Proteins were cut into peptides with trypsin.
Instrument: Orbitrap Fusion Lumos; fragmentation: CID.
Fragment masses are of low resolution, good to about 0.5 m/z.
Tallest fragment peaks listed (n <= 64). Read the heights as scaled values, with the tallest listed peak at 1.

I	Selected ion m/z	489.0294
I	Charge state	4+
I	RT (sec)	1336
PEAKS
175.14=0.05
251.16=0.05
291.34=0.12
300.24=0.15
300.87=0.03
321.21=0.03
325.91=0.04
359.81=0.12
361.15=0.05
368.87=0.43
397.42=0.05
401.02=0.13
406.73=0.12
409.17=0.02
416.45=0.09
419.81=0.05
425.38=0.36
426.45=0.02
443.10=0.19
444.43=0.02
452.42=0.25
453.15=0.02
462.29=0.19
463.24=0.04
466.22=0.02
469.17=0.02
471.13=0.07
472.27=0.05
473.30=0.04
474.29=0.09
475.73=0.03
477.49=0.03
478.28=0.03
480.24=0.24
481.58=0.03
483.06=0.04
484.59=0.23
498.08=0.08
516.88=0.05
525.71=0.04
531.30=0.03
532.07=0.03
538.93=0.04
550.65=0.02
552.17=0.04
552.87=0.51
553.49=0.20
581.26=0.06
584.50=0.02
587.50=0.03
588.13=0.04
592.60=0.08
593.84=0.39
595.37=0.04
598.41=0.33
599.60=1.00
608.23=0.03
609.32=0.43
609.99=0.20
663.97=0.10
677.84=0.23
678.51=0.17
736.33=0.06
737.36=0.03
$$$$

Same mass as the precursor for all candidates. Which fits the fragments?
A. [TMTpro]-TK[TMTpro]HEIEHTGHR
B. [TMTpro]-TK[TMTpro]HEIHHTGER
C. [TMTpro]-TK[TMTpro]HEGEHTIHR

B

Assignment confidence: firm
What each peak is: 599.60 -> y5, 552.87 -> b4^2+, 609.32 -> b5^2+, 368.87 -> y6^2+, 425.38 -> y7^2+, 462.29 -> y4, 300.24 -> y5^2+, 291.34 -> y5-H2O^2+, 416.45 -> y7-H2O^2+, 463.24 -> y4 isotope, 444.43 -> y4-H2O